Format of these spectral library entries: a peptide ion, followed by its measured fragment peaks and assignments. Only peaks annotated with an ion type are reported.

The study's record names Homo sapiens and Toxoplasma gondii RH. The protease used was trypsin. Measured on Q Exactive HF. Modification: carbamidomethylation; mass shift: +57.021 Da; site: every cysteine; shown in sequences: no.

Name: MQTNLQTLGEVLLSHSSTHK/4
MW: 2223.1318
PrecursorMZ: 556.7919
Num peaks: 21
260.107 9 b2
286.141 13 internal-GEV
399.227 11 internal-LGEV
457.186 7 b4-H2O
475.200 24 b4
505.277 13 y9^2+
541.270 8 y5-H2O
588.279 27 b5
638.842 13 y12-H2O^2+
647.842 54 y12^2+
696.342 27 y6
704.390 18 y13^2+
754.910 15 y14^2+
765.367 14 y7-H2O
783.375 100 y7
799.385 26 b7-H2O
878.457 18 y8-H2O
896.462 96 y8
1009.549 87 y9
1108.620 28 y10
1294.680 27 y12
How sure: secure, 99%